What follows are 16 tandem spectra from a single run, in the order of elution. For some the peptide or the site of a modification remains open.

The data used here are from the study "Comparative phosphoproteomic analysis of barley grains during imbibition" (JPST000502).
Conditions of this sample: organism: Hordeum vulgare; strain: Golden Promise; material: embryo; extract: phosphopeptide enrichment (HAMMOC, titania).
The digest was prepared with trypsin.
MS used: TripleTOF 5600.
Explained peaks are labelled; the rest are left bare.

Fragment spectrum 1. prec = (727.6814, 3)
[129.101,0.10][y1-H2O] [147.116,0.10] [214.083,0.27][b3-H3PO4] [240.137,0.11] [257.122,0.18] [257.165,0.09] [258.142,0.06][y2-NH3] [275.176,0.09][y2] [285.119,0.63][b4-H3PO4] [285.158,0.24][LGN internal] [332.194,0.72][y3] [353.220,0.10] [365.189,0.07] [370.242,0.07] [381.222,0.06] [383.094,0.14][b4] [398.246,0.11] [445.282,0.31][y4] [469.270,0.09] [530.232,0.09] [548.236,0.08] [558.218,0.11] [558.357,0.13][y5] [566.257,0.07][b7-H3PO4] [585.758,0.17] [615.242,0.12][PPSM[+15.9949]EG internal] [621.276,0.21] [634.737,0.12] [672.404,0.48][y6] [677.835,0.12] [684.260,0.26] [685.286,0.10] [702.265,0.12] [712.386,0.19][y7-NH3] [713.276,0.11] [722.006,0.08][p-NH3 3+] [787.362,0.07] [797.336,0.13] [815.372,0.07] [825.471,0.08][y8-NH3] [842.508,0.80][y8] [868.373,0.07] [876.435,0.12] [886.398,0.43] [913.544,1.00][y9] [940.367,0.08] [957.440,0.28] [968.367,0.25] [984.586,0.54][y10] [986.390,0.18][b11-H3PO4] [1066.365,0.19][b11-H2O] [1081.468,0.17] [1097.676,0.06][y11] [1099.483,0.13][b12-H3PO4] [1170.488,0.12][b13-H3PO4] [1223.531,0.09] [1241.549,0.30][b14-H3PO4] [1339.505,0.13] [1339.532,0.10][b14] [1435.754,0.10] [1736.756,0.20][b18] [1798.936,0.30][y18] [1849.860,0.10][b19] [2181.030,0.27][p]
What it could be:
- SGS[+79.9663]APPSM[+15.9949]EGSLAALGNLIGQK | 0.55
- S[+79.9663]GSAPPSM[+15.9949]EGSLAALGNLIGQK | 0.40
Measured neutral mass: 2180.022 Da

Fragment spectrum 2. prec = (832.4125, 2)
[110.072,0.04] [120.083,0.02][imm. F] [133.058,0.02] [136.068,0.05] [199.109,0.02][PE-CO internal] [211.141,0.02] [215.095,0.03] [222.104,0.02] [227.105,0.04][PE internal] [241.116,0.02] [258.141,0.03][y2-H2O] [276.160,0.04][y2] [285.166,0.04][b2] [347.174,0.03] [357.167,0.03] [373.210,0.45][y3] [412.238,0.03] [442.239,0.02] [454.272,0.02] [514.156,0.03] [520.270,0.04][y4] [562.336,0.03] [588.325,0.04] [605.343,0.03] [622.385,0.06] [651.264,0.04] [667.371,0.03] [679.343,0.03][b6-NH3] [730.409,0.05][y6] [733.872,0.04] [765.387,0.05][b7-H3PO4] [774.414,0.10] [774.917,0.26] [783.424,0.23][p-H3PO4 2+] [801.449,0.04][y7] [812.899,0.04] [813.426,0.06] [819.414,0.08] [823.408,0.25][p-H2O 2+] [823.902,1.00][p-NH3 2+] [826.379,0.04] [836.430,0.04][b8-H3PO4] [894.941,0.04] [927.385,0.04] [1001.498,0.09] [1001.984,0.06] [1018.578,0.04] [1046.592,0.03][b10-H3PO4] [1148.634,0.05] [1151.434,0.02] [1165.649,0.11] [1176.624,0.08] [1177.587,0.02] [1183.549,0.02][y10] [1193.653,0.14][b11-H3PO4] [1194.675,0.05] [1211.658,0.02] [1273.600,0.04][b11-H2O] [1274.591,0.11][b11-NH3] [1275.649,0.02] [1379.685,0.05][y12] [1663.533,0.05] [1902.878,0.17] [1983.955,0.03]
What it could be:
- QRPVSQS[+79.9663]APLFPEK | 0.85
- QRPVS[+79.9663]QSAPLFPEK | 0.10
Modified residues: phosphorylation on S7 | Measured neutral mass: 1662.810 Da | Order not fixed by the main ion series: Q1-R2, P3-V4, S5-S7, P9-L10, E13-K14

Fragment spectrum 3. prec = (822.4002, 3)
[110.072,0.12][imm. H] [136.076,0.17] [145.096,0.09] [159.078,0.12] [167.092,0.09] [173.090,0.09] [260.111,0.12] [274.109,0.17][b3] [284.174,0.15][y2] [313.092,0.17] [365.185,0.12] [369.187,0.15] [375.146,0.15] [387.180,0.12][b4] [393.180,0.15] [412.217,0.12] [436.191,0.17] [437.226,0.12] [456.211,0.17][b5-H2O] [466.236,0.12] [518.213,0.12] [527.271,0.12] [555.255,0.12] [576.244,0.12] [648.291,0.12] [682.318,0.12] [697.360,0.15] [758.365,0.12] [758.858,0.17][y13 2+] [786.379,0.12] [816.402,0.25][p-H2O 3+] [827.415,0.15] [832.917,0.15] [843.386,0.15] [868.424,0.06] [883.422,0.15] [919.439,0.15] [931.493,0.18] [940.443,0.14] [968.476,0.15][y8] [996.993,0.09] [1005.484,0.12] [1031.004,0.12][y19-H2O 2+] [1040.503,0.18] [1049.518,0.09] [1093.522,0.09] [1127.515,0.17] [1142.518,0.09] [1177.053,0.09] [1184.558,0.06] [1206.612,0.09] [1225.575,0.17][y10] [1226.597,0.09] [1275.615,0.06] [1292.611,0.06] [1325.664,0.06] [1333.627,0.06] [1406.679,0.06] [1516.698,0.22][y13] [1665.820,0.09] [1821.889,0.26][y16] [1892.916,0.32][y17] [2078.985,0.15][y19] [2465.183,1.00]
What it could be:
- DGTISVASAFPGHQEAVQDRDHK | 0.90
Modified residues: none | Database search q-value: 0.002 | Measured neutral mass: 2464.179 Da | Order not fixed by the main ion series: D1-T3, S5-V6, S8-F10, P11-H13, Q14-E15, A16-D21, H22-K23

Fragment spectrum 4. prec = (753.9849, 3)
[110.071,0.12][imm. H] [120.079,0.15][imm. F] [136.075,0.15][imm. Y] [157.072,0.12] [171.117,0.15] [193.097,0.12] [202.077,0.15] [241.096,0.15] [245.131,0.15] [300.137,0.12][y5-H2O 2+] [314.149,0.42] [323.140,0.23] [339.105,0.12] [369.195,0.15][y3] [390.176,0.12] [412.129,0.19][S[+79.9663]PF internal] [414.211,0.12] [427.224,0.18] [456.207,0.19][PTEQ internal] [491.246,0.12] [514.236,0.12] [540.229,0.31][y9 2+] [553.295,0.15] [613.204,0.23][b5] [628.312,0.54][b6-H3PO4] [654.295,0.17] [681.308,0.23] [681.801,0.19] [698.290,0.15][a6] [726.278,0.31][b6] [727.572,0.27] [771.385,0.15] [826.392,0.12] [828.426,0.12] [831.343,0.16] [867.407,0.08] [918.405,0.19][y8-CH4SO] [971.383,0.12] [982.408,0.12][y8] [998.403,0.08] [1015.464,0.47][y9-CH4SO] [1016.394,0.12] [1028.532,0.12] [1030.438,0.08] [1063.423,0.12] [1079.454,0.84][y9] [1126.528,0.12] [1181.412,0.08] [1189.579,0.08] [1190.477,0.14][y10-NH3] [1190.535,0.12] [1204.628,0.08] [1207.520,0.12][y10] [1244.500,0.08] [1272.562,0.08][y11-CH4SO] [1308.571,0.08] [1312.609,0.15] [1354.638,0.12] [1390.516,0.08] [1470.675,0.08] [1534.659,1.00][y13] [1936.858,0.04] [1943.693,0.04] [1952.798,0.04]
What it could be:
- SNS[+79.9663]PFIPTEQPSDYM[+15.9949]TGHR | 0.80
- S[+79.9663]NSPFIPTEQPSDYM[+15.9949]TGHR | 0.10
Measured neutral mass: 2258.933 Da

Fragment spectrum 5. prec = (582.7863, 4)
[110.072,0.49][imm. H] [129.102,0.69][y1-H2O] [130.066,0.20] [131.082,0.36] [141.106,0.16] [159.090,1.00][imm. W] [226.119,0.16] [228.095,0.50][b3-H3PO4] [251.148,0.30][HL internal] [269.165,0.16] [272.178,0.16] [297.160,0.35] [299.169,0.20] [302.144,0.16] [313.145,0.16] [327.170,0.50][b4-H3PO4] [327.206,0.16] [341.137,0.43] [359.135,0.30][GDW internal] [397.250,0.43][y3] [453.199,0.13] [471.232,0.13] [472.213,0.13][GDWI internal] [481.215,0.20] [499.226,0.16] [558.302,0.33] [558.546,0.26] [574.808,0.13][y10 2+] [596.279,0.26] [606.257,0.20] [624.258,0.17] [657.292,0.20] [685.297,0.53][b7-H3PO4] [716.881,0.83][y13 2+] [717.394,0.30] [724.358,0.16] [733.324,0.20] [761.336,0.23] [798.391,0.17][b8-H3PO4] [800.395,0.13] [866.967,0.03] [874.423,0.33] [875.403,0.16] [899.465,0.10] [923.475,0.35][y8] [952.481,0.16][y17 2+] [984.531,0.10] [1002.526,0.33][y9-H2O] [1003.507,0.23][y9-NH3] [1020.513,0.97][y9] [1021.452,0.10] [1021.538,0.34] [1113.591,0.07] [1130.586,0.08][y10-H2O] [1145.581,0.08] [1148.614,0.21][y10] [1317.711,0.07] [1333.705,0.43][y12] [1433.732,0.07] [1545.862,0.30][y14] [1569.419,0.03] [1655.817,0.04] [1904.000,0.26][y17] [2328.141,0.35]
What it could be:
- S[+79.9663]ASVGDWIVNAKPTSNSHHLK | 0.70
- SAS[+79.9663]VGDWIVNAKPTSNSHHLK | 0.20
Measured neutral mass: 2327.116 Da

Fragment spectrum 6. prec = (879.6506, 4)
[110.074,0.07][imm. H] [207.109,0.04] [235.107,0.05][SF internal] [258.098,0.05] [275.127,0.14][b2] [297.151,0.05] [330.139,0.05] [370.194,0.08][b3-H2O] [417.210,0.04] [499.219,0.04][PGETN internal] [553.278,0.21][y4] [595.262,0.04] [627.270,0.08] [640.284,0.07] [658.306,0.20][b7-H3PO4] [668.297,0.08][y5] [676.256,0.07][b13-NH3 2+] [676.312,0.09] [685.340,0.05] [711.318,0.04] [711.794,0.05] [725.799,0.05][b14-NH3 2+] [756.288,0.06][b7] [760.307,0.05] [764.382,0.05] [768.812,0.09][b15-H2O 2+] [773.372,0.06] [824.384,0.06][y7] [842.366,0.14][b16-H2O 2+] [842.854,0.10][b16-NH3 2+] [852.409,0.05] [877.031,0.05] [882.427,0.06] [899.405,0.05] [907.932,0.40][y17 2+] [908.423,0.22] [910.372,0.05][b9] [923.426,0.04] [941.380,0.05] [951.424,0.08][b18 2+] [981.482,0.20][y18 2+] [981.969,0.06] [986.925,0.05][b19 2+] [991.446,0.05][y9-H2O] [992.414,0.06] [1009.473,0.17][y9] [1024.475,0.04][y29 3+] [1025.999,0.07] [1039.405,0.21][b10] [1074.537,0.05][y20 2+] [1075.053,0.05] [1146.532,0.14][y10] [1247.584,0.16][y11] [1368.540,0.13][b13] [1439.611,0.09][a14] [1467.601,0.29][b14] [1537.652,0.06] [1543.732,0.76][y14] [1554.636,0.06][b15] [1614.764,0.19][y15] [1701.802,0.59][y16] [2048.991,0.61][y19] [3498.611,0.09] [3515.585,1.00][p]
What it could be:
- HHLGGSS[+79.9663]PGETNNVSFLSAPAQTHQGGVDTNYR | 0.70
- HHLGGS[+79.9663]SPGETNNVSFLSAPAQTHQGGVDTNYR | 0.25
Measured neutral mass: 3514.573 Da

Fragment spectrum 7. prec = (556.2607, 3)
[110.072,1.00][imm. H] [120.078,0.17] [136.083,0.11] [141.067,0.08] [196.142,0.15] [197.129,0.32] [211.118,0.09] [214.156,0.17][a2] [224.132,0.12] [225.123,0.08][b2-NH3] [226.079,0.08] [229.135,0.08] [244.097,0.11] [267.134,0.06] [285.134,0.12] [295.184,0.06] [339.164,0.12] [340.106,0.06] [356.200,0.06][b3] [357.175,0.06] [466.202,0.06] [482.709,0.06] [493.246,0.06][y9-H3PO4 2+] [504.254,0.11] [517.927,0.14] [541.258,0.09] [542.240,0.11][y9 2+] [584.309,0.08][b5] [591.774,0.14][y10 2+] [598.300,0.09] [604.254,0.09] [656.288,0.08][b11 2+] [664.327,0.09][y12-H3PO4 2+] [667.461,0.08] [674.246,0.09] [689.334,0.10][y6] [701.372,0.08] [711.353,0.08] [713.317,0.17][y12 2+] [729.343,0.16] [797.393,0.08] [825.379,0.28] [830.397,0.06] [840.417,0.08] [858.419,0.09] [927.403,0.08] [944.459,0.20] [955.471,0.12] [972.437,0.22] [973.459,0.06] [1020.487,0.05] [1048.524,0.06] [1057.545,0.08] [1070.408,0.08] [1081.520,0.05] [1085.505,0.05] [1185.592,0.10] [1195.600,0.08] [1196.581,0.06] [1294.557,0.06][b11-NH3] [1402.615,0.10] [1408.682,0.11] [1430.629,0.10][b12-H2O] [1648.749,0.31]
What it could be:
- QLNEVRAS[+79.9663]GEFHIS | 0.70
- QLNEVRASGEFHIS[+79.9663] | 0.20
Measured neutral mass: 1665.760 Da

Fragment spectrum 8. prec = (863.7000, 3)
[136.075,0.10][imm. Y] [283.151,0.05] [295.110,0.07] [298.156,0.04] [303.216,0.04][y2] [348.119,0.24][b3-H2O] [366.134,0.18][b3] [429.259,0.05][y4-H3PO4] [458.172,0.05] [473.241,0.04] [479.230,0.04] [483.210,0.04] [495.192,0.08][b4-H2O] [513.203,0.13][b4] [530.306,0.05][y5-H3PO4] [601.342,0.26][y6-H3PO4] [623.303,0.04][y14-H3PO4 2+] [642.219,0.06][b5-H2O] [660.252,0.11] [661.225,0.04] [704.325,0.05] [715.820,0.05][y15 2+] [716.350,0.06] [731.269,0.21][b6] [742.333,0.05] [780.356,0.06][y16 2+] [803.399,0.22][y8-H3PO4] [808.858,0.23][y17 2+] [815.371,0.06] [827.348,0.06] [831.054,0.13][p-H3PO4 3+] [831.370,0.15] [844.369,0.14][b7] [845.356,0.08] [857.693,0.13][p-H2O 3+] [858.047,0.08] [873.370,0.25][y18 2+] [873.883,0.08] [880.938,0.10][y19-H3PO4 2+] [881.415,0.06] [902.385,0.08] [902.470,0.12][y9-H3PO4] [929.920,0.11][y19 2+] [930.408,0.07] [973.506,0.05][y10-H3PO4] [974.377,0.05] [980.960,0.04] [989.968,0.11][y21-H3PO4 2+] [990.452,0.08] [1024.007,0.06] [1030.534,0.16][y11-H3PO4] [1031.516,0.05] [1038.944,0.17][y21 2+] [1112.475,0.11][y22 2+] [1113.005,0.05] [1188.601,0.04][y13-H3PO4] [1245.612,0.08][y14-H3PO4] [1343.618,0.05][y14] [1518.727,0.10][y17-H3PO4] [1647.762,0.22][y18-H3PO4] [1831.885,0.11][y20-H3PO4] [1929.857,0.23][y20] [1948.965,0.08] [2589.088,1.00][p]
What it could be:
- DSYFM[+15.9949]AIEGESGGTGAVSDATGS[+79.9663]RK | 0.95
Modified residues: oxidation on M5 and phosphorylation on S23 | Measured neutral mass: 2588.078 Da | Order not fixed by the main ion series: D1-Y3, G12-S23, R24-K25

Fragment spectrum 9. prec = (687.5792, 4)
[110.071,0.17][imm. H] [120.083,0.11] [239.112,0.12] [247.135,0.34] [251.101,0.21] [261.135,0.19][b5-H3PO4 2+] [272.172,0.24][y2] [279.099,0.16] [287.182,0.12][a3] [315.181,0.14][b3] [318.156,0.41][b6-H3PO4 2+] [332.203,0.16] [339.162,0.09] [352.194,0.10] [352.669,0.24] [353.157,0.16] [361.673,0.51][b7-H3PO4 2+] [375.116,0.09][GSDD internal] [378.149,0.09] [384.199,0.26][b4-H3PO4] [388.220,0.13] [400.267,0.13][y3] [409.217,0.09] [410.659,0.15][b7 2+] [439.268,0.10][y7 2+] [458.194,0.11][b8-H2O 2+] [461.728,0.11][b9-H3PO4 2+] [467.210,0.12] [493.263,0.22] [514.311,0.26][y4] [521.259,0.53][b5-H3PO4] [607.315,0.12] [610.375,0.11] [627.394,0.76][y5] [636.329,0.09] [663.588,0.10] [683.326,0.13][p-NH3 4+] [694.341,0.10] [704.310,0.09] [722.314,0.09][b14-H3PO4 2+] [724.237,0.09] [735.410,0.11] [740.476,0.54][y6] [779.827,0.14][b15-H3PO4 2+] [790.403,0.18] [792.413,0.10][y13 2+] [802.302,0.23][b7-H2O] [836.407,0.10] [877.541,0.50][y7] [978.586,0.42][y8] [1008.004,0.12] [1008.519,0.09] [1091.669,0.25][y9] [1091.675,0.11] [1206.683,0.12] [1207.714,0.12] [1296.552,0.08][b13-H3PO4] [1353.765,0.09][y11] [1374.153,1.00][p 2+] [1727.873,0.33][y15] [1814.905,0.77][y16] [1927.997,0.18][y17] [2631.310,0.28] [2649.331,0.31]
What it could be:
- RSAS[+79.9663]HNSLSGSDDFDLTHLLNKPR | 0.85
- RS[+79.9663]ASHNSLSGSDDFDLTHLLNKPR | 0.15
Modified residues: phosphorylation on S4 | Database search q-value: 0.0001 | Measured neutral mass: 2746.288 Da | Order not fixed by the main ion series: R1-A3, S4-S7, G10-S11, F14-D15, P23-R24

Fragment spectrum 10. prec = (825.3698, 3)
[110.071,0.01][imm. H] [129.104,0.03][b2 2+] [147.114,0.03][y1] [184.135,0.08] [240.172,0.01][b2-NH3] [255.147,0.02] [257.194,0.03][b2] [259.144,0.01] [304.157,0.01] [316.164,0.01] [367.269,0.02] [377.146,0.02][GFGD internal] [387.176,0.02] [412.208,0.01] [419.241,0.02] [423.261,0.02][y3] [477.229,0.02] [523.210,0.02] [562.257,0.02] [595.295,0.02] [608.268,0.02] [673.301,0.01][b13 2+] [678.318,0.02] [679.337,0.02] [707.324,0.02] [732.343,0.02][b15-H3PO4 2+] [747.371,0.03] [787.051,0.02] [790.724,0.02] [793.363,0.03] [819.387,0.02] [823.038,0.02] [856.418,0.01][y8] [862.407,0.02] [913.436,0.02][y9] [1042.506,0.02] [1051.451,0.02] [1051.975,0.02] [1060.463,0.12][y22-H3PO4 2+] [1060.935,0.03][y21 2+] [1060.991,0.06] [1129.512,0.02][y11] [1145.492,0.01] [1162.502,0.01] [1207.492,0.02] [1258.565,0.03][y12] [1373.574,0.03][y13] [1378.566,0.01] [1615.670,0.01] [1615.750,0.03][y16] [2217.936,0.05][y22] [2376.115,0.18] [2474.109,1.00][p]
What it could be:
- KKPS[+79.9663]GGSHGGKDESEGGGFGDYLK | 0.50
- KKPSGGS[+79.9663]HGGKDESEGGGFGDYLK | 0.40
Measured neutral mass: 2473.088 Da

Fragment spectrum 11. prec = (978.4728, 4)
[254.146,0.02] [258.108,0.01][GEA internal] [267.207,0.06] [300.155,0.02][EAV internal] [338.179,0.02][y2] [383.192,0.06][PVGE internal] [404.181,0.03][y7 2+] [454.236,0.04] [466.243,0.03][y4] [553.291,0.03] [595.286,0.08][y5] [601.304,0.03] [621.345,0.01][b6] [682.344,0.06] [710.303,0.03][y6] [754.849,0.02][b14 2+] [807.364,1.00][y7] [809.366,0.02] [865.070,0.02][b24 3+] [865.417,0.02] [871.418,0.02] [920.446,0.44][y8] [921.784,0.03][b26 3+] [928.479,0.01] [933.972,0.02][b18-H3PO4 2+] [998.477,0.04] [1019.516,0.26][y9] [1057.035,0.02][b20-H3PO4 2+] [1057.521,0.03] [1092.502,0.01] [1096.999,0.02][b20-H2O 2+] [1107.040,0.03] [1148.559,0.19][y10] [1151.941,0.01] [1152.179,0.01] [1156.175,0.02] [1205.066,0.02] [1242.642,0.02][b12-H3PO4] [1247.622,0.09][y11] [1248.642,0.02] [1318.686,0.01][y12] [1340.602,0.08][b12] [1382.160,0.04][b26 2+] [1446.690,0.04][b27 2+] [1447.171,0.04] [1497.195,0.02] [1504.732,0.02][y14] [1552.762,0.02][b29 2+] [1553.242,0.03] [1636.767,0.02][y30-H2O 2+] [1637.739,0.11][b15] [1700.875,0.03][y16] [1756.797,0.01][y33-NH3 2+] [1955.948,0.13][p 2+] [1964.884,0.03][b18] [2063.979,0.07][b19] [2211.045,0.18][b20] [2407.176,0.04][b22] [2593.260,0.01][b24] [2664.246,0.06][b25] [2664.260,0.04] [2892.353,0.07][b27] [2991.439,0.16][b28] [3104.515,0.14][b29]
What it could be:
- RQPAPAPSRS[+79.9663]PDPAEPTEVFPVGEAVEVLPDEGAYR | 0.80
- RQPAPAPS[+79.9663]RSPDPAEPTEVFPVGEAVEVLPDEGAYR | 0.20
Measured neutral mass: 3909.862 Da

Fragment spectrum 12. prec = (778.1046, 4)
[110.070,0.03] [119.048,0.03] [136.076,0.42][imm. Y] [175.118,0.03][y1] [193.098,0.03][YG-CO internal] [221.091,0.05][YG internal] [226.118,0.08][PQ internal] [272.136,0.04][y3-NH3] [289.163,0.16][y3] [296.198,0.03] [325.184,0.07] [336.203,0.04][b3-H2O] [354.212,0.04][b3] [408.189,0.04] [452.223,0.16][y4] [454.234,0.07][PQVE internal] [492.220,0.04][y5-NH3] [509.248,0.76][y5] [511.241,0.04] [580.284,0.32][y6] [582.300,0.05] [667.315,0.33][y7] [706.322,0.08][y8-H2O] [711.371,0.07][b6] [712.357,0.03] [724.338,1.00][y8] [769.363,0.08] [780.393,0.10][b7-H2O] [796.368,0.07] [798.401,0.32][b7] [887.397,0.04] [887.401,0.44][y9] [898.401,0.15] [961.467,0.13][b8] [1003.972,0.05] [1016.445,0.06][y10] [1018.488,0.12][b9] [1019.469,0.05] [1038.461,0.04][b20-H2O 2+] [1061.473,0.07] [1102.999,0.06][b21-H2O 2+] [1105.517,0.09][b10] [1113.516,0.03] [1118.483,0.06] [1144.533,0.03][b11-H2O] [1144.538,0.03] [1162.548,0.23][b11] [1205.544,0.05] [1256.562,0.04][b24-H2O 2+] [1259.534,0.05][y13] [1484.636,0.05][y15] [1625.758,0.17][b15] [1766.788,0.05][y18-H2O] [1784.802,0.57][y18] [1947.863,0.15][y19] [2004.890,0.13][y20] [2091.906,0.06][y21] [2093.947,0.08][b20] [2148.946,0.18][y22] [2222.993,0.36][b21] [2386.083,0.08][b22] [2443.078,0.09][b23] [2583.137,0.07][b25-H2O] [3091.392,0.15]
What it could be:
- KPQVEESYGSGYGSRPQGGEEYGSAGYGGR | 0.99
Modified residues: none | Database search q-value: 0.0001 | Measured neutral mass: 3108.389 Da | Order not fixed by the main ion series: K1-Q3, V4-E6, G13-R15, P16-Q17, G18-E20

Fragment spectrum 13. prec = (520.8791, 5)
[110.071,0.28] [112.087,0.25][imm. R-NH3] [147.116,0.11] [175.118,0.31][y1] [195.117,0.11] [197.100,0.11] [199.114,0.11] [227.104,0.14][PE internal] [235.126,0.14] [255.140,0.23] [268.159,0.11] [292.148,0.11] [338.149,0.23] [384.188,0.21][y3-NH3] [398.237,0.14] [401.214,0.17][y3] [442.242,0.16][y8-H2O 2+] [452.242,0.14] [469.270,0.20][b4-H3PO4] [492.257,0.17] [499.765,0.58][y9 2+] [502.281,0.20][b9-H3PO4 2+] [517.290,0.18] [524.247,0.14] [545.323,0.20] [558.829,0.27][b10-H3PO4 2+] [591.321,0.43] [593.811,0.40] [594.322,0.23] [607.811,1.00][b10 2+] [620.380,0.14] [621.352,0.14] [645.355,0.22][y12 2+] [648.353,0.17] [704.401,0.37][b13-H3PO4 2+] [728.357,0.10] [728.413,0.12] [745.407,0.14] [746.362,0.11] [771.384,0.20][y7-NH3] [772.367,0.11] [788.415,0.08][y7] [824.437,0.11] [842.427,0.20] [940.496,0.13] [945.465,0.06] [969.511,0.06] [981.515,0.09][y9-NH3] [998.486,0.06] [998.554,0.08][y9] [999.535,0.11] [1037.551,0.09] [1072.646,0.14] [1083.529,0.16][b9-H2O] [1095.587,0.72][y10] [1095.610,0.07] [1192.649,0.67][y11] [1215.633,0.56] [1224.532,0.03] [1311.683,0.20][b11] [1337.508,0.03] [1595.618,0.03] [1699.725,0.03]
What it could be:
- RSRS[+79.9663]PPRPSLPPPPPIGSSRPER | 0.65
- RS[+79.9663]RSPPRPSLPPPPPIGSSRPER | 0.15
- RSRSPPRPS[+79.9663]LPPPPPIGSSRPER | 0.05
Measured neutral mass: 2599.359 Da

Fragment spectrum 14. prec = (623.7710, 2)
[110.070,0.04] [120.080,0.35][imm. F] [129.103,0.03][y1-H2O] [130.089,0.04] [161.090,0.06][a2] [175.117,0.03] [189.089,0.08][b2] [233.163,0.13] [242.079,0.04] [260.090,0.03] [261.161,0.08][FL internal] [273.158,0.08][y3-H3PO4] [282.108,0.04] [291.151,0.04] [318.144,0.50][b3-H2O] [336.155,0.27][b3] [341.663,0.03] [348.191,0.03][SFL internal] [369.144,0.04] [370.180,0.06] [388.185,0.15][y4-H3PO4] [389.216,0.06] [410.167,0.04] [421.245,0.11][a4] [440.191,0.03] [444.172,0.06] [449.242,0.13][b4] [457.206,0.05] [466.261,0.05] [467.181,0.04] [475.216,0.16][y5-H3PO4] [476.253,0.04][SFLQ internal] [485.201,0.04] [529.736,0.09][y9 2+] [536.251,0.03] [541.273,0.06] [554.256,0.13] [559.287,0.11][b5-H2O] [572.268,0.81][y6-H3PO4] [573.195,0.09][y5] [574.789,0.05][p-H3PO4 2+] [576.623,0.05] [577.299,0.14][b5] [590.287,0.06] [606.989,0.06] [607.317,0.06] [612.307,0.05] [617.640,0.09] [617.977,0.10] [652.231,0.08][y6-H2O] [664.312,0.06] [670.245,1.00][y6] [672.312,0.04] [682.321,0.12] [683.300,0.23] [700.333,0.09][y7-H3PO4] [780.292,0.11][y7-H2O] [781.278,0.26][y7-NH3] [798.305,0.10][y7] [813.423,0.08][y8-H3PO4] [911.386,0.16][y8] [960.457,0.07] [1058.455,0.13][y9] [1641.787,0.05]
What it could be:
- TSFLQPSDS[+79.9663]GK | 0.98
Modified residues: phosphorylation on S9 | Measured neutral mass: 1245.527 Da | Order not fixed by the main ion series: T1-S2, S7-K11

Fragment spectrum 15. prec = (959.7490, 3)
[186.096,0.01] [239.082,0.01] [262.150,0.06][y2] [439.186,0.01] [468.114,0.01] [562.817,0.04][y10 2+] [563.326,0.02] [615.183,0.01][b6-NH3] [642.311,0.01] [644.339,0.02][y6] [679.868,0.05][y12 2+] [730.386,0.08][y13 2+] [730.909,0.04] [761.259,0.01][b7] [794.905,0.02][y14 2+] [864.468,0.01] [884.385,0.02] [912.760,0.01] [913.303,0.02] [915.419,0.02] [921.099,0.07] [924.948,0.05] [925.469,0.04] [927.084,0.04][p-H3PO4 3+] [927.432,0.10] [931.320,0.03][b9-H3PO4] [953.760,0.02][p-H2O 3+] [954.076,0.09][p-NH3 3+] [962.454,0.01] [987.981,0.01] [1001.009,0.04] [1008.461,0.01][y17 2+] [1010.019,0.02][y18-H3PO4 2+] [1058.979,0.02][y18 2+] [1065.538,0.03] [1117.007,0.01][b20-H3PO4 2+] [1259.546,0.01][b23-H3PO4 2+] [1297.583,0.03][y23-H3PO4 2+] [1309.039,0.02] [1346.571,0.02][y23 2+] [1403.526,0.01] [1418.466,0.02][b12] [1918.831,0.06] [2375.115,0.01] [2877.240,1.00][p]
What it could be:
- NASDDEETS[+79.9663]PYETPHPNIRPVGESR | 0.85
Modified residues: phosphorylation on S9 | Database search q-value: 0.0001 | Measured neutral mass: 2876.225 Da | Order not fixed by the main ion series: N1-A2, S3-E7, S9-Y11, P14-H15, P16-R19, P20-E23, S24-R25

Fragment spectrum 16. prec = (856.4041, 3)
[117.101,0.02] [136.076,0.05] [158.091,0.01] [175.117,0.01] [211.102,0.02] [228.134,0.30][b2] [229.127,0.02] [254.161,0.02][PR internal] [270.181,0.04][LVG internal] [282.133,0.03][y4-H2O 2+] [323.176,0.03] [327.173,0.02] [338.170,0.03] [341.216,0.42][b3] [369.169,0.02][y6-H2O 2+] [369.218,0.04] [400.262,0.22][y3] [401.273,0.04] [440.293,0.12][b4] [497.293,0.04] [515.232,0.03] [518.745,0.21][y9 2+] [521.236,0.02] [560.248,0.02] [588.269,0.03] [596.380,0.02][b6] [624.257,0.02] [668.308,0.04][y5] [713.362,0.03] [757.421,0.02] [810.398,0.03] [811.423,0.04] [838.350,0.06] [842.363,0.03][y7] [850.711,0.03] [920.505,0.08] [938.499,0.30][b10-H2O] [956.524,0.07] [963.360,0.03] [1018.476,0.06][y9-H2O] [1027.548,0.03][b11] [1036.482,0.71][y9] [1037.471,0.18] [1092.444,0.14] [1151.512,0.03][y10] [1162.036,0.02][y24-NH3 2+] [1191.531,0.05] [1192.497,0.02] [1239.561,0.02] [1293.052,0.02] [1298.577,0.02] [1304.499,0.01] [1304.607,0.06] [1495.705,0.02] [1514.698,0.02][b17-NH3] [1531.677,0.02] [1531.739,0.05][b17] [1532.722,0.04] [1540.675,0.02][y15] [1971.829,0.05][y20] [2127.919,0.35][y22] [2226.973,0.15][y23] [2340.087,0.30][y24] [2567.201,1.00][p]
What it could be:
- VQLVGVDSSAAGSASSDPPSSST[+79.9663]PRK | 0.70
- VQLVGVDSSAAGSASSDPPSSS[+79.9663]TPRK | 0.15
Measured neutral mass: 2566.190 Da